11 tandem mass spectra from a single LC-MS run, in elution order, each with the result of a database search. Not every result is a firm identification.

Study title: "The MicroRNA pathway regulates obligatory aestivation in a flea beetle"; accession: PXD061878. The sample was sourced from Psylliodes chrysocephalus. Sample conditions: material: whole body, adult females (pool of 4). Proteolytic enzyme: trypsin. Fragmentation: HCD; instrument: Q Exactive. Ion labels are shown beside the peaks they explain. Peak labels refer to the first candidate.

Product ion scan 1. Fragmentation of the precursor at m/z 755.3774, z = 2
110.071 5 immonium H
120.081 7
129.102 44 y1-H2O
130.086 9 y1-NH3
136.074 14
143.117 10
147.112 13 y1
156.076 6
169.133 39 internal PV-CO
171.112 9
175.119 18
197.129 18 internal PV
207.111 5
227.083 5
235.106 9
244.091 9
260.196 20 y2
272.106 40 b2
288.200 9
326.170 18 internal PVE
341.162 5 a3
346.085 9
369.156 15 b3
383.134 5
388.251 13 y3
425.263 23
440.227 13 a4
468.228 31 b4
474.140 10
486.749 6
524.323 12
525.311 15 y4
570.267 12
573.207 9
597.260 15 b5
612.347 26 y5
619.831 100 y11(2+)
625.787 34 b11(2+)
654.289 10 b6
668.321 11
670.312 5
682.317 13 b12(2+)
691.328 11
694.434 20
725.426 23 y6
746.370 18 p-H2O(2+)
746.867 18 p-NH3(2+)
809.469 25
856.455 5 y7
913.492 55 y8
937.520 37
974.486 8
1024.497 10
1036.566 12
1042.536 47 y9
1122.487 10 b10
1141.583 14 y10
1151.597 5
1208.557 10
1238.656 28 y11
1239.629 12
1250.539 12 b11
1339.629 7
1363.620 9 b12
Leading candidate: C[Pyro-carbamidomethyl]KPVEGMLSHQLK
Assignment confidence: favoured
Observed mass: 1508.740 Da

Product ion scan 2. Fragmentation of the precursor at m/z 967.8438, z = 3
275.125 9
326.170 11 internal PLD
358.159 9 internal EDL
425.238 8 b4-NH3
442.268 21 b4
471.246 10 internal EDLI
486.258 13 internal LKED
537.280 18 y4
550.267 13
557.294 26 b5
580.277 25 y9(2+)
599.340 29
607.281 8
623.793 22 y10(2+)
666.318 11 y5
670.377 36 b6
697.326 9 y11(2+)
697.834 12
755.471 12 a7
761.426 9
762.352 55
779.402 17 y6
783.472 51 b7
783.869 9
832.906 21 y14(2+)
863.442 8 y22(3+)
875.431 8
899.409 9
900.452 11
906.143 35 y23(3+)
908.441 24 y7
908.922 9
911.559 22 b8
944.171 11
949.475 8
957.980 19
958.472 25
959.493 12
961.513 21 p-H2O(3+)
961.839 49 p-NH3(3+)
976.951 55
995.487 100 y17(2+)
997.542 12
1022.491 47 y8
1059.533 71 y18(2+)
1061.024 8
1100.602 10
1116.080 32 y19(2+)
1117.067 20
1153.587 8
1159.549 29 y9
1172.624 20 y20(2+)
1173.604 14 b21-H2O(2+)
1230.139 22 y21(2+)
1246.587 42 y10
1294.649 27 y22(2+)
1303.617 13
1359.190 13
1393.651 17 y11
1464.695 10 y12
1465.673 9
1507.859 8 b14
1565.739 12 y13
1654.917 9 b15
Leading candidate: ALKEDLIKPLDVTAFSHNELEQAYR via the M+1 peak
Assignment confidence: secure
Matched intensity: 70% | From protein: Uncharacterized protein (PSYICH_LOCUS4384, A0A9P0CR35) | Observed mass: 2900.510 Da (M+1 peak)

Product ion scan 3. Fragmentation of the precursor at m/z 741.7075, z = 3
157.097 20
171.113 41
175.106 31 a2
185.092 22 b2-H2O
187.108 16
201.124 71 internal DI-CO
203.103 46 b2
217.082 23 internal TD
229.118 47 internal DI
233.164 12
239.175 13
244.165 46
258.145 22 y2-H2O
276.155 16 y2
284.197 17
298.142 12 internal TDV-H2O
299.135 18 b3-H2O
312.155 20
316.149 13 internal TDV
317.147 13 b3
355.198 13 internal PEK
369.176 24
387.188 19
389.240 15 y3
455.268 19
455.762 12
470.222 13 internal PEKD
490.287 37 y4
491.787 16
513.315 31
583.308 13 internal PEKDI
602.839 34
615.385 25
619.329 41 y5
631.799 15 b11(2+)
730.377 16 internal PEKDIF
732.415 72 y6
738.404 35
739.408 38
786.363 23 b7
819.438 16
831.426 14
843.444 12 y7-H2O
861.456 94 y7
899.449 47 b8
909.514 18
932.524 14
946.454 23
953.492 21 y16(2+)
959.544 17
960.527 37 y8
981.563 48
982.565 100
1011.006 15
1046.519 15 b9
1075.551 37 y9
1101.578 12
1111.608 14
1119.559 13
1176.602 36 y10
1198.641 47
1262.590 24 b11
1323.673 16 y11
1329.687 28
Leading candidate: TTNPEKDIFTDVEIETLEK via the M+1 peak
Assignment confidence: secure
Matched intensity: 53% | From protein: Hypoxia up-regulated protein 1 (PSYICH_LOCUS4985, A0A9P0CK86) | Observed mass: 2222.101 Da (M+1 peak)

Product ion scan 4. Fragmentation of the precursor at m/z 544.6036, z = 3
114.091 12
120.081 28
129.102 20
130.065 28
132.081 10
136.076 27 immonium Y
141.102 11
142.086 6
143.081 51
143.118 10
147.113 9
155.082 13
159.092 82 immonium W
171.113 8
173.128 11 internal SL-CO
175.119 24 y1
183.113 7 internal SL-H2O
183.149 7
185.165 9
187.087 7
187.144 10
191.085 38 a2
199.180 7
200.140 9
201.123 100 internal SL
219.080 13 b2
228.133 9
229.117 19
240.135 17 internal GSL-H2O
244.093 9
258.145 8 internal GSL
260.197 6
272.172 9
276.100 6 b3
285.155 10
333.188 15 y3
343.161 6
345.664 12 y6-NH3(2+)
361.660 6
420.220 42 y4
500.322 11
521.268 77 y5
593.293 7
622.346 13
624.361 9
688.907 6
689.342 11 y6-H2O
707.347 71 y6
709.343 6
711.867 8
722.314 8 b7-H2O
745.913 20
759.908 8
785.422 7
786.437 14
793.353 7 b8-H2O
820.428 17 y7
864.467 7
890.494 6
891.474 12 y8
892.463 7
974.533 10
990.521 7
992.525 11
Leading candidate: SMGSLYTALWTSGTR via the M+1 peak
Assignment confidence: secure
Matched intensity: 56% | From protein: C-type lectin domain-containing protein (PSYICH_LOCUS6389, A0A9P0CQZ1) | Observed mass: 1630.789 Da (M+1 peak)

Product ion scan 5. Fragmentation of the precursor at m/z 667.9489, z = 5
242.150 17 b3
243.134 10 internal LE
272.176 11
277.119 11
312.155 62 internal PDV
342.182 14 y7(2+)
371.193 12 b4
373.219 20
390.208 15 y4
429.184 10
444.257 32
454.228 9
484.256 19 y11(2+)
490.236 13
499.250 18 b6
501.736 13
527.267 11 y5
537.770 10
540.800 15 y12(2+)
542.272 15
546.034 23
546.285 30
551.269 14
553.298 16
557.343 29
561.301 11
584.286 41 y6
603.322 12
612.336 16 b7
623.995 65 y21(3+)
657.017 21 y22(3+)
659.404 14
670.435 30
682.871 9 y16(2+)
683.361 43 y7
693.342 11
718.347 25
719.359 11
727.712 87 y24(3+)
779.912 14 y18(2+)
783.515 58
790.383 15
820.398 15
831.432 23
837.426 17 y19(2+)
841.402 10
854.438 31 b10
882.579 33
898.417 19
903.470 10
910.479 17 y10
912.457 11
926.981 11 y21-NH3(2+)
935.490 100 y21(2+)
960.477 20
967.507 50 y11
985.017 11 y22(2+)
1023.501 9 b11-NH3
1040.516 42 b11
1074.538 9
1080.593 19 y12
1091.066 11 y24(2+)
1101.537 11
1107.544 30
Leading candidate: GALEGALGGQWIPDVPVDGHGAGVIGGGIVGHGSAR via the M+2 peak
Assignment confidence: secure
Matched intensity: 56% | From protein: Uncharacterized protein (PSYICH_LOCUS2887, A0A9P0G8D1) | Observed mass: 3334.708 Da (M+2 peak)

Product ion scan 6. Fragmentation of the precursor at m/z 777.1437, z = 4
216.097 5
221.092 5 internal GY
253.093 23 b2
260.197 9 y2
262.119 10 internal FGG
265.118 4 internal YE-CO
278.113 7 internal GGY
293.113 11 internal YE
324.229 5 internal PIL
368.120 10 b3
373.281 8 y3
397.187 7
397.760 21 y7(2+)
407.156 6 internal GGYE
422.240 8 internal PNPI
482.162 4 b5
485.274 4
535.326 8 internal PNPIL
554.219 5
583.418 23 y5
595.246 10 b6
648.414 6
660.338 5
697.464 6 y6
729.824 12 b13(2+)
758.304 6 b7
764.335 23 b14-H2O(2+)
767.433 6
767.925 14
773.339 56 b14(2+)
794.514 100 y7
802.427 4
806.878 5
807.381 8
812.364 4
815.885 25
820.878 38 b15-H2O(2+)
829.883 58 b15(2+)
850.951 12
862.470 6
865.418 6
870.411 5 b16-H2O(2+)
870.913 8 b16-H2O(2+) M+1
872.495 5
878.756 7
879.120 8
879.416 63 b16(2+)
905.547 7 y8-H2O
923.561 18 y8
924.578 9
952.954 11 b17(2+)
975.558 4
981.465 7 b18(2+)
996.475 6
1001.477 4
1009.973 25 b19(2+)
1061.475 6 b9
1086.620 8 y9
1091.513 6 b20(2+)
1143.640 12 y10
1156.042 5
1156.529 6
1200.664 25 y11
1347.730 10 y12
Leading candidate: DHDGGLYFRPQGDSIVFGGYEPNPILLK via the M+1 peak
Assignment confidence: secure
Matched intensity: 80% | From protein: Sarcosine dehydrogenase (PSYICH_LOCUS4877, A0A9P0GBV2) | Observed mass: 3104.546 Da (M+1 peak)

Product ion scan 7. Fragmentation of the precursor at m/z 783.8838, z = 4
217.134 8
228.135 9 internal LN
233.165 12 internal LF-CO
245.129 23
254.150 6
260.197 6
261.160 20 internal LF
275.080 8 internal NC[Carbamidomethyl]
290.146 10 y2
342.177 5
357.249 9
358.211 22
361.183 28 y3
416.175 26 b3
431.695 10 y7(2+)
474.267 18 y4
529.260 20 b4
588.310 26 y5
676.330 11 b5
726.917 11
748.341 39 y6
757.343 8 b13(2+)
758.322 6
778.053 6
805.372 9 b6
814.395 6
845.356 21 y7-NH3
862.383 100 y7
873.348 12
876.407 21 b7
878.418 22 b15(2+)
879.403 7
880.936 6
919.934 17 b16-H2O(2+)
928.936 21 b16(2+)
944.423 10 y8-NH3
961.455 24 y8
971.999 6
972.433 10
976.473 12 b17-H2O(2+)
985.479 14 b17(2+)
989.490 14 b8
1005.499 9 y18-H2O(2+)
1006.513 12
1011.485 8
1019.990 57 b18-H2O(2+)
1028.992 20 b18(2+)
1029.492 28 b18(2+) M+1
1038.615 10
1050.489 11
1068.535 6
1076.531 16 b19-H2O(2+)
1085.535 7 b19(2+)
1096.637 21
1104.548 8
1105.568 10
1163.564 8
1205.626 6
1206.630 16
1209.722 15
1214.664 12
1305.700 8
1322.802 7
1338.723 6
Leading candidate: MFHLFEALNGN[Deamidated]THLETLSLVNC[Carbamidomethyl]NLADR via the M+2 peak
Assignment confidence: uncertain
Runners-up: MFHLFEALN[Deamidated]GNTHLETLSLVNC[Carbamidomethyl]NLADR via the M+2 peak - outside chance
From protein: Tropomodulin (PSYICH_LOCUS10988, A0A9P0GF19) | Observed mass: 3131.506 Da (M+2 peak)

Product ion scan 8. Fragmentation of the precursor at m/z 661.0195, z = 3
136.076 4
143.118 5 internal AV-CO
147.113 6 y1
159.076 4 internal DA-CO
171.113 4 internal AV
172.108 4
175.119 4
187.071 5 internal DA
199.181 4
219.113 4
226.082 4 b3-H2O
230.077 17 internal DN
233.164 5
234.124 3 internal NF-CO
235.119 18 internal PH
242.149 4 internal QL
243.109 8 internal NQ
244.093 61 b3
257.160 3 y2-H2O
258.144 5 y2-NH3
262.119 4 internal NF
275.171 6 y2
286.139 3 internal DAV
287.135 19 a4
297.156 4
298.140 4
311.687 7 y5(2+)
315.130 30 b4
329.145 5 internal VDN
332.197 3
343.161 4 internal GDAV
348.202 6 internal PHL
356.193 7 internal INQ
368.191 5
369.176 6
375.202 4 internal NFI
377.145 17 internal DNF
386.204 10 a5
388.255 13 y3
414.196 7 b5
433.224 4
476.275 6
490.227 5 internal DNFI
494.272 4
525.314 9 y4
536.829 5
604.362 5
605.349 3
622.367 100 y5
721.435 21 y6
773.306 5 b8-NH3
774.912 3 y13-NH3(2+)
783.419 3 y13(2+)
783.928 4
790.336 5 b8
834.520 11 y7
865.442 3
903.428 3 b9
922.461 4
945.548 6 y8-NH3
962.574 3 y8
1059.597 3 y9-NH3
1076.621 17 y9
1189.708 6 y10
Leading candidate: AGDAVDNFINQLVPHLQK via the M+2 peak
Assignment confidence: secure
Matched intensity: 85% | From protein: 6-phosphogluconate dehydrogenase, decarboxylating (PSYICH_LOCUS13550, A0A9P0D8A9) | Observed mass: 1980.037 Da (M+2 peak)

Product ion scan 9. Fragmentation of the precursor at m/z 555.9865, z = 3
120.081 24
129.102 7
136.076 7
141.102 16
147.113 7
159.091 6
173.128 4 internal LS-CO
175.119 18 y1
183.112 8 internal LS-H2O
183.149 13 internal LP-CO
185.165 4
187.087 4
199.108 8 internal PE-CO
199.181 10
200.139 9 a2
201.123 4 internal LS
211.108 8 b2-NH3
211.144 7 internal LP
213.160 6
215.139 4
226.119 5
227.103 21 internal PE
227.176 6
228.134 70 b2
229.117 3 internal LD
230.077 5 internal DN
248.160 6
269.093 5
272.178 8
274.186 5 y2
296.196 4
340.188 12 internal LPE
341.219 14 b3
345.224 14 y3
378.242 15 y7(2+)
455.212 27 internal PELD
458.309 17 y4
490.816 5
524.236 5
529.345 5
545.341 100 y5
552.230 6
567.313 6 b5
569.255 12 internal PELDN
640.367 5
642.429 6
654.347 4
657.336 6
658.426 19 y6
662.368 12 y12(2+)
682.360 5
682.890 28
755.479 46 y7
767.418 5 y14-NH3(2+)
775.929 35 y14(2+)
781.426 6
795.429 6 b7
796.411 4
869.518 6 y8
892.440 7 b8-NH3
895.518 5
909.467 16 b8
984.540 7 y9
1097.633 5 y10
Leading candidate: INLPELDNPLSLAVR via the M+2 peak
Assignment confidence: secure
Matched intensity: 72% | From protein: Protein transport protein Sec24C (PSYICH_LOCUS13853, A0A9P0GGX3) | Observed mass: 1664.938 Da (M+2 peak)

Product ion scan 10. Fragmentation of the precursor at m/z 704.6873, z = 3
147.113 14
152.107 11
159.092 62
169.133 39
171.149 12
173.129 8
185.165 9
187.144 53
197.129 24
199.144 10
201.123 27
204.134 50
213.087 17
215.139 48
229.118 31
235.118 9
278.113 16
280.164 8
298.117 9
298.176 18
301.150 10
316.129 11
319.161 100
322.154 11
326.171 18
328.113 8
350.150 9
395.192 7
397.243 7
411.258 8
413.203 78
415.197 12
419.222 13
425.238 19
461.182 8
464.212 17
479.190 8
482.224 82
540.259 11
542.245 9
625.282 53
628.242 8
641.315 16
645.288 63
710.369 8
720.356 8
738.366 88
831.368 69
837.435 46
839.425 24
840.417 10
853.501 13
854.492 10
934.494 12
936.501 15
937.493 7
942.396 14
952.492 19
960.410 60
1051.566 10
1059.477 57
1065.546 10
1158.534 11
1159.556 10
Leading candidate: none found
Observed mass: 2111.040 Da

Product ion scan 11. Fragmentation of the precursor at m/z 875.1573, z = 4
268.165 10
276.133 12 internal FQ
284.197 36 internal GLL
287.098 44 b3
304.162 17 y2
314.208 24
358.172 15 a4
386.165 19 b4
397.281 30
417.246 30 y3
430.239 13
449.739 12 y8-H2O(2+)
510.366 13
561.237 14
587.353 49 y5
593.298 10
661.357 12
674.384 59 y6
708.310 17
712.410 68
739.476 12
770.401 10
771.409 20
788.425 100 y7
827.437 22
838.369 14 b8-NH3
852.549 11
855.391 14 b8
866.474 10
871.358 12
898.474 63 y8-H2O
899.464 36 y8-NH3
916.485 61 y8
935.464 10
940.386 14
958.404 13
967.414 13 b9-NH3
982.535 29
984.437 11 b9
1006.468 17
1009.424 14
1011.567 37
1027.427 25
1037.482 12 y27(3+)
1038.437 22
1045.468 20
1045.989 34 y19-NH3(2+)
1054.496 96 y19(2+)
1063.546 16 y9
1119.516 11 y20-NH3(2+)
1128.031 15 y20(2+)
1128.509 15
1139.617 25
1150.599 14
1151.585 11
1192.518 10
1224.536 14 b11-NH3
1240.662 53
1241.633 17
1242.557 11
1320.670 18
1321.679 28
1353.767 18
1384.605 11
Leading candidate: DGNVQNNLEAWFPPGHGDFYSSFQNSGLLER via the M+2 peak
Assignment confidence: probable
Matched intensity: 52% | From protein: UTP--glucose-1-phosphate uridylyltransferase (PSYICH_LOCUS2641, A0A9P0CL36) | Observed mass: 3496.600 Da (M+2 peak)